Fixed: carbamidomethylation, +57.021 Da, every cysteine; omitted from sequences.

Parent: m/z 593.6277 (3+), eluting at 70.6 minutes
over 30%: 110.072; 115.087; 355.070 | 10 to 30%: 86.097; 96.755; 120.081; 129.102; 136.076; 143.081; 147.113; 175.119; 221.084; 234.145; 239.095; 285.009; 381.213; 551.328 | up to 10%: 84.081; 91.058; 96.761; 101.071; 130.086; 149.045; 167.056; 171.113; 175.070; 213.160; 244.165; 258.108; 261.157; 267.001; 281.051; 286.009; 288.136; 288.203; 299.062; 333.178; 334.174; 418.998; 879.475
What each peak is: 147.113 y(1), 551.328 y(5), 143.081 b(2), 258.108 b(3), 129.102 y(1)-H2O, 130.086 y(1)-NH3, 115.087 a(2), 84.081 K-NH3 immonium, 101.071 Q immonium, 110.072 H immonium
Leading candidate: AADSQTGPTAVNDPVAHK
Match confidence: 0.90
PTMs: none
Molecular formula: C74H119N23O28
Monoisotopic mass: 1777.8595 Da
Matched intensity: 32%
Bonds covered: 4 of 17
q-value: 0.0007
Neutral mass: 1777.861 Da
Order taken from the database: S4-D13, P14-H17

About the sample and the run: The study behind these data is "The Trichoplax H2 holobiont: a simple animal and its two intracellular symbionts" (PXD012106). Sample species: Trichoplax sp. H2. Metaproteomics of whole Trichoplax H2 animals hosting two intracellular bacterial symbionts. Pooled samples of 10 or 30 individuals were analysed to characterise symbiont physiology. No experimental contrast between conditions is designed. Conditions of this sample: material: whole animals. For digestion, trypsin was used. MS instrument: Q Exactive | fragmentation: HCD.